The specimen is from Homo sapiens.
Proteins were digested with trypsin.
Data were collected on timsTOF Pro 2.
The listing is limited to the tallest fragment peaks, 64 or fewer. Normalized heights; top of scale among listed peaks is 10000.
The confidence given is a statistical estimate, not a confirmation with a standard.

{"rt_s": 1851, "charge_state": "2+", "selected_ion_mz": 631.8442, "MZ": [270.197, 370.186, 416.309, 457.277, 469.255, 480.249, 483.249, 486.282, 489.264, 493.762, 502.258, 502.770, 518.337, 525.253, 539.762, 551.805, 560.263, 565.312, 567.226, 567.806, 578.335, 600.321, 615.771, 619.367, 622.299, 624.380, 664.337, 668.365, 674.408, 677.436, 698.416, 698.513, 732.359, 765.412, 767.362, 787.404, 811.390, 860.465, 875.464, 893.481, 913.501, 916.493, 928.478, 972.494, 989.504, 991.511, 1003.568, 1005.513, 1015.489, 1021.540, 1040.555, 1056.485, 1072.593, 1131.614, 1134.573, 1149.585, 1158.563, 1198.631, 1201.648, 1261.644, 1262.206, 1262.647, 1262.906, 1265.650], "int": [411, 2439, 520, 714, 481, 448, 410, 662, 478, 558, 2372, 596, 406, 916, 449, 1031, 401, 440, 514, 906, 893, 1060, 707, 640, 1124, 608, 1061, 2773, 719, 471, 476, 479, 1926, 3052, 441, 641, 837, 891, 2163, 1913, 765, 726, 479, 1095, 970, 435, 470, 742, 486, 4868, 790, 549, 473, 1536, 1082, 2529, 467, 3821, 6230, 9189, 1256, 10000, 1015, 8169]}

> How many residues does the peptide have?
10 amino acid residues.

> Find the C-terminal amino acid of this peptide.
Arginine, symbol R.

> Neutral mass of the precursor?
With 1.00728 as the proton mass, (m/z − 1.00728) × 2 = 1261.674 Da.

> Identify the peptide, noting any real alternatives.
  IQQQFSDLKR (prob. 99%)

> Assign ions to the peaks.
[(480.25, "b4-H2O"), (502.26, "y8-H2O++"), (502.77, "y8-NH3++"), (732.36, "b6"), (765.41, "y6"), (875.46, "y7-H2O"), (893.48, "y7"), (1021.54, "y8"), (1149.59, "y9")]

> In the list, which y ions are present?
y6, y7, y8 and y9.